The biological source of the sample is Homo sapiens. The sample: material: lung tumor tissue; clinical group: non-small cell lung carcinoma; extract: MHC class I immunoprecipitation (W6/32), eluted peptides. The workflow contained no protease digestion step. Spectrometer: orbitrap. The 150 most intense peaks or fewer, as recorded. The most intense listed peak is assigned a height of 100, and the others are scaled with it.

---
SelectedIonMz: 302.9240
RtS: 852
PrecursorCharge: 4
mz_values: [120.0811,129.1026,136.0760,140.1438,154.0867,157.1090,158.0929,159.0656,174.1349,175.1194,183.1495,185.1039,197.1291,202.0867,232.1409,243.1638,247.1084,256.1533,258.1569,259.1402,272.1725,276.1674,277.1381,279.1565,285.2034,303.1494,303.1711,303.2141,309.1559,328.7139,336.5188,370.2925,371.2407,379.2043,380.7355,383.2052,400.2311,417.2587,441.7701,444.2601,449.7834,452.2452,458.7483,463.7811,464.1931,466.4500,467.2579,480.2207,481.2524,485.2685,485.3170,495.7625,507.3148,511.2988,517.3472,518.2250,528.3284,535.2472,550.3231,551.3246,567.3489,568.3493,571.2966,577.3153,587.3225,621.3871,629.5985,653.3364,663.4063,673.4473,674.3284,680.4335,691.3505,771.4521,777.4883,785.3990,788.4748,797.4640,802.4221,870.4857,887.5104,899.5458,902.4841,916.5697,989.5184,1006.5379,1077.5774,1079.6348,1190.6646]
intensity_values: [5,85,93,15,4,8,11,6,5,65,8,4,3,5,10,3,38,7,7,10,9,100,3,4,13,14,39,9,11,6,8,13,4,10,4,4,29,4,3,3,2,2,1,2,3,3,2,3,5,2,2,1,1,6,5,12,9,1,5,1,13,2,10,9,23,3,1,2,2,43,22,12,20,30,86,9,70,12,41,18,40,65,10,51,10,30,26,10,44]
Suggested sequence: EYKDRKITR 0.99
Elemental formula: C52H89N17O16
Intensity explained: 48%
Backbone bonds with an ion: 7 of 8
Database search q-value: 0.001
Protein: Cytoplasmic dynein 1 heavy chain 1 (DYNC1H1, Q14204)
Location: 3603-3611
Precursor neutral mass: 1207.667 Da
Annotated peaks:
136.0760  imm Y
157.1090  y1-H2O
158.0929  y1-NH3
175.1194  y1
258.1569  y2-H2O
259.1402  y2-NH3
276.1674  y2
285.2034  int. RK
328.7139  y5-NH3^2+
371.2407  y3-H2O
400.2311  int. KDR
449.7834  y7-H2O^2+
458.7483  b7-NH3^2+
467.2579  b7^2+
517.3472  y4
518.2250  b4-H2O
528.3284  int. KDRK
673.4473  y5
674.3284  b5-H2O
771.4521  y6-NH3
788.4748  y6
802.4221  b6-H2O
899.5458  y7-NH3
916.5697  y7
1079.6348  y8